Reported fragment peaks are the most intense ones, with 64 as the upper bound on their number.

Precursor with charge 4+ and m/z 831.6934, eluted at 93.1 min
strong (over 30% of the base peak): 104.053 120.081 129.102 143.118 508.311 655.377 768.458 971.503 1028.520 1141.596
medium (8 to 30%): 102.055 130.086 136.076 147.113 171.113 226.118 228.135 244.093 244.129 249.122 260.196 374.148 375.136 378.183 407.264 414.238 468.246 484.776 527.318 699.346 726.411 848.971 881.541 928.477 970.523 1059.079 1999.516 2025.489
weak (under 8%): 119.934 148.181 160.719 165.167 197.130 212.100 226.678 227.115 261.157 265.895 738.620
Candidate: VADKIQLINNMLDKVNEMIIGGGMAFTFLK
Reliability: 0.99
Elemental formula: C149H247N37O42S3; Calculated mass: 3322.7491 Da; Bond coverage: 15 of 29; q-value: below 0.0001; Source protein: Phosphoglycerate kinase 1 (Pgk1, P09411); Position in protein: 217-246; Organism: Mus musculus; Neutral mass: 3322.744 Da; Order not shown by the fragments: V1-A2, D3-K4, N9-D13, K14-I19, G22-M24, A25-F26
Fragment annotation: y1 147.113, y2 260.196, y3 407.264, y4 508.311, y6 726.411, y9 971.503, y10 1028.520, y11 1141.596, y17²⁺ 928.477, b2 171.113, b4 414.238, b5 527.318, b6 655.377, b7 768.458, b8 881.541, y1-H2O 129.102, y1-NH3 130.086, a2 143.118, int(IN) 228.135, int(NE) 244.093, int(DK) 244.129, int(FT) 249.122, int(FL) 261.157, imm. E 102.055, imm. M 104.053, imm. F 120.081

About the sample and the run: Sample species: Mus musculus. Conditions of this sample: strain: C57BL/6J; material: hippocampus; time: 7 days after status epilepticus induction. Proteins were cut into peptides with trypsin. Spectra from Q Exactive.